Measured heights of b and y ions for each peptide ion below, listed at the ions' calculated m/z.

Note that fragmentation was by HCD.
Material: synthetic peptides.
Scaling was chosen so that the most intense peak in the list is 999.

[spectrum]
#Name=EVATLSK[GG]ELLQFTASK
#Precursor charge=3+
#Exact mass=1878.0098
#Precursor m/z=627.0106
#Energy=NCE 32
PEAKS
147.113	130 y1
229.118	370 b2
234.145	360 y2
300.155	80 b3
305.182	330 y3
341.182	30 y6²⁺
397.724	50 y7²⁺
401.203	40 b4
406.230	500 y4
514.287	20 b5
543.295	30 b9²⁺
553.298	859 y5
639.856	300 y10²⁺
681.357	999 y6
683.372	559 y11²⁺
739.914	230 y12²⁺
790.438	130 y13²⁺
794.441	949 y7
825.957	180 y14²⁺
843.457	20 b7
875.491	20 y15²⁺
907.525	559 y8
972.500	20 b8
1036.567	669 y9
1085.584	30 b9
1278.705	120 y10
1365.737	150 y11
1478.821	30 y12

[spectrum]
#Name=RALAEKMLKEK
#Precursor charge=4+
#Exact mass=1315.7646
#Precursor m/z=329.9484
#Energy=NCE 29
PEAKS
147.113	210 y1
228.146	999 b2
276.155	150 y2
326.188	40 y8³⁺
341.230	639 b3
388.739	150 y6²⁺
400.726	40 b7²⁺
404.250	160 y3
412.267	230 b4
453.260	80 y7²⁺
488.778	220 y8²⁺
517.334	160 y4
541.309	120 b5
648.375	290 y5
669.404	40 b6
776.470	80 y6

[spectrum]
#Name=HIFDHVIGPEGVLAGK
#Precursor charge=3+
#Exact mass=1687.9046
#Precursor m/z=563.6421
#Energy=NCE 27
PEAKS
147.113	100 y1
204.134	70 y2
251.150	140 b2
275.171	60 y3
325.656	759 b5²⁺
375.190	789 b6²⁺
385.724	170 y8²⁺
388.255	40 y4
398.219	20 b3
414.235	80 y9²⁺
431.732	230 b7²⁺
460.243	190 b8²⁺
470.777	240 y10²⁺
513.246	80 b4
544.345	60 y6
588.840	20 y12²⁺
601.801	90 b11²⁺
650.305	500 b5
673.388	40 y7
707.878	60 b13²⁺
719.888	130 y14²⁺
749.373	160 b6
770.441	270 y8
776.430	50 y15²⁺
827.462	999 y9
862.457	40 b7
919.478	30 b8
940.546	509 y10
1039.615	30 y11

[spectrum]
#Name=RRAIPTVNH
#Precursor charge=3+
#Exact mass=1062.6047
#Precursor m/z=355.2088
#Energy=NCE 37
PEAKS
156.077	999 y1
157.108	250 b2²⁺
192.627	150 b3²⁺
249.169	180 b4²⁺
270.120	160 y2
297.695	140 b5²⁺
313.210	20 b2
348.219	470 b6²⁺
369.188	40 y3
384.247	180 b3
397.753	90 b7²⁺
454.775	110 b8²⁺
470.236	50 y4
497.331	90 b4
567.289	20 y5
594.383	20 b5
695.431	60 b6
794.500	30 b7

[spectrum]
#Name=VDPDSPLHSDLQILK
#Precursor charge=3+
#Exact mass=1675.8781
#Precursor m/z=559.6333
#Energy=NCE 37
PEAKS
147.113	999 y1
215.103	999 b2
260.197	931 y2
373.281	287 y3
431.209	14 b8²⁺
477.274	671 y8²⁺
501.340	123 y4
533.816	123 y9²⁺
582.343	506 y10²⁺
614.424	329 y5
625.859	602 y11²⁺
683.372	424 y12²⁺
729.451	192 y6
731.899	315 y13²⁺
789.412	55 y14²⁺
816.483	807 y7
861.410	27 b8
953.541	534 y8
1066.625	123 y9
1163.678	164 y10
1250.710	41 y11
1365.737	27 y12